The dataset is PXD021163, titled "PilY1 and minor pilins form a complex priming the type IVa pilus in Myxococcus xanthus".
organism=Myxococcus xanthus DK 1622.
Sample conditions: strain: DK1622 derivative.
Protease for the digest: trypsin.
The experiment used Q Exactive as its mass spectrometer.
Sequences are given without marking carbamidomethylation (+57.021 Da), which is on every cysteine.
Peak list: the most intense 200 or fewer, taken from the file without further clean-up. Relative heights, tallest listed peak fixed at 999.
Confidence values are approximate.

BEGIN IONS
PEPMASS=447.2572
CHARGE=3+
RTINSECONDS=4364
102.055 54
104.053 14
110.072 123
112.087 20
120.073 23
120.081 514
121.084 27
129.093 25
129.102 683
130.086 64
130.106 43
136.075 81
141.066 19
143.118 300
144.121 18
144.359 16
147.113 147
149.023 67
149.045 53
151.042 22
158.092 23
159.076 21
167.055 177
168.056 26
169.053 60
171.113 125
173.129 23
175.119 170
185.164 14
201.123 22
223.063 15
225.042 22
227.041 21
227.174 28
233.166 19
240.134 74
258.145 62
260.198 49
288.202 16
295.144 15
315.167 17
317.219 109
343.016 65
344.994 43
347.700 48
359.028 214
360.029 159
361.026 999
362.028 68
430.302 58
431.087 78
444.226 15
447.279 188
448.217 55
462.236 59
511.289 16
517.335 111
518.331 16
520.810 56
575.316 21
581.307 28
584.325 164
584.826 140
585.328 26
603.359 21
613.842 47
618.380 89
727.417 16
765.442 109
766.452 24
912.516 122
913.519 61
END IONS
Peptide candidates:
* LGEKFFTSLGLK: 0.99
Mods: none
Chemical formula: C64H102N14O17
Bonds covered: 11 of 11
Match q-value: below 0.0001
Organism: Myxococcus xanthus
Precursor neutral mass: 1338.750 Da
Stretches of unproven order: none
Explained peaks:
129.102  y1-H2O
120.081  immonium F
143.118  a2
147.113  y1
171.113  b2
912.516  y8
517.335  y5
765.442  y7
317.219  y3
618.380  y6
240.134  internal-SLG-H2O
130.086  y1-NH3
258.145  internal-SLG
913.519  y8 M+1
462.236  internal-GEKF
430.302  y4
520.810  y9++
102.055  immonium E
260.198  y2
613.842  y11++
130.106  y1-H2O M+1
121.084  immonium F M+1
766.452  y7 M+1
575.316  b5
144.121  a2 M+1
315.167  internal-GEK